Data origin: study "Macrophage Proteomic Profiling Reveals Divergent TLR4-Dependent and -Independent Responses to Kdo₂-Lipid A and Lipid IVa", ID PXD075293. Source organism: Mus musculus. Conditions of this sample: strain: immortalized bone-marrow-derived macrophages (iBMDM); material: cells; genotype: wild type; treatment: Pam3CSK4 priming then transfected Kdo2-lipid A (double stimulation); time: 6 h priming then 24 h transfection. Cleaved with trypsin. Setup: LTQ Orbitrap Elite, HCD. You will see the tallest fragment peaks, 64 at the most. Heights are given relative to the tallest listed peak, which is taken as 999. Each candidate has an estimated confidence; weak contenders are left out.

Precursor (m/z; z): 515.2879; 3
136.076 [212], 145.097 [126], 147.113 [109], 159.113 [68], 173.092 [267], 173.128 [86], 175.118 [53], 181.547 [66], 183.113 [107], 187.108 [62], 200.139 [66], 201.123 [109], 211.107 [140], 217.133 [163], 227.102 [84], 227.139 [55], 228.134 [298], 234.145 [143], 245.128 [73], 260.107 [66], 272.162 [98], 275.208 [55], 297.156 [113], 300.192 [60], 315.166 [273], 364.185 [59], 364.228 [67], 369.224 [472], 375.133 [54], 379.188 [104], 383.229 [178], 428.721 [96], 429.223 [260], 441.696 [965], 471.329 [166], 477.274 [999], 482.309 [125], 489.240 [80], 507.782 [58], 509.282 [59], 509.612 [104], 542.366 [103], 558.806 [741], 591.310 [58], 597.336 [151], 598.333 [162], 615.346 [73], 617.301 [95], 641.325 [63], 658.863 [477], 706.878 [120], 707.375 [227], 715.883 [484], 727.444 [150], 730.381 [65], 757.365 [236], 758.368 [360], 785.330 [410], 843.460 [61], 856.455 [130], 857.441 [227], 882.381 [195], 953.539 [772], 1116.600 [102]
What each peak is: 147.113 is y1 | 275.208 is y2 | 471.329 is y4 | 542.366 is y5 | 727.444 is y7 | 364.228 is y7 2+ | 953.539 is y9 | 477.274 is y9 2+ | 1116.600 is y10 | 558.806 is y10 2+ | 615.346 is y11 2+ | 658.863 is y12 2+ | 715.883 is y13 2+ | 228.134 is b2 | 315.166 is b3 | 591.310 is b5 | 706.878 is y13-H2O 2+ | 707.375 is y13-NH3 2+ | 211.107 is b2-NH3 | 297.156 is b3-H2O | 200.139 is a2 | 509.282 is precursor-H2O 3+ | 509.612 is precursor-NH3 3+ | 173.128 is int(SL-CO) | 183.113 is int(SL-H2O) | 201.123 is int(SL) | 227.102 is int(PE) | 364.185 is int(SLY) | 136.076 is imm(Y)
Call: INSLYPEGQAPVKK (secure, 99%)
Chemical formula: C70H114N18O21; Mass error: +0.8 ppm; Bond coverage: 10 of 13; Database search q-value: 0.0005; Observed mass: 1542.842 Da; Peptide ends: one end was not made by the enzyme; Residues the ladder does not order: P6-E7, G8-Q9, P11-V12